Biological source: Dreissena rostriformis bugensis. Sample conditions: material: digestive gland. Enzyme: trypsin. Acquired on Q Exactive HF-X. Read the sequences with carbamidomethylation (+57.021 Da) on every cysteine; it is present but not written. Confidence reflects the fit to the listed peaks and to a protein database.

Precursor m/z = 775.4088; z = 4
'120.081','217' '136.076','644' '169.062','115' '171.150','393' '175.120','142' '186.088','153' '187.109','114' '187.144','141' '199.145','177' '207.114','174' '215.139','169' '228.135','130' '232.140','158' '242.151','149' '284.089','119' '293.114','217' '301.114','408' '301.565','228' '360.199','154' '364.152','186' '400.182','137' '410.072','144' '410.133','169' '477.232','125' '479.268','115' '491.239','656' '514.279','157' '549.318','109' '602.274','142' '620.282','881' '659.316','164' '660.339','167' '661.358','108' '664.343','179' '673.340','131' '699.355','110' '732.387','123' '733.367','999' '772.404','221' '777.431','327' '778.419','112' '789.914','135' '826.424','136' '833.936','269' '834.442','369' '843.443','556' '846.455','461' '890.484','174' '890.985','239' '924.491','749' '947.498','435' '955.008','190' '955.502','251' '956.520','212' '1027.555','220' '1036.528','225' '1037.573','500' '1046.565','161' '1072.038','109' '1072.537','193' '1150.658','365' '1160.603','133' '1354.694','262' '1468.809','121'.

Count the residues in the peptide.
30 residues in total.

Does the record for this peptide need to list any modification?
Yes, the peptide is modified: oxidation on M6.

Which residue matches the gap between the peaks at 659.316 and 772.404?
gap=113.088; residue=leucine or isoleucine (L/I); residue mass=113.084

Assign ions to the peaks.
136.076 is immonium Y; 171.150 is a2; 175.120 is y1; 186.088 is internal-QG; 187.144 is internal-TI-CO; 199.145 is b2; 215.139 is internal-TI; 228.135 is internal-VGA; 232.140 is y2; 242.151 is internal-QI; 293.114 is internal-YE; 360.199 is y3; 364.152 is internal-AYE; 477.232 is internal-IAYE; 491.239 is y4; 602.274 is y5-H2O; 620.282 is y5; 659.316 is b8; 733.367 is y6; 772.404 is b9; 789.914 is y14-NH3^2+; 833.936 is y15^2+; 834.442 is y15^2+ isotope; 843.443 is b10; 846.455 is y7; 890.484 is y16^2+; 890.985 is y16^2+ isotope; 947.498 is y8; 955.008 is y17^2+; 955.502 is y17^2+ isotope; 956.520 is b11; 1027.555 is b12; 1036.528 is y18^2+; 1046.565 is y9; 1072.038 is y19^2+; 1072.537 is y19^2+ isotope; 1160.603 is y10; 1354.694 is y12

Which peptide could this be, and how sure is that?
VVGAGM[Oxidation]AGLAIAYELAQIGHNVTILEMQGR
Confidence: almost certain
Lower-ranked matches: -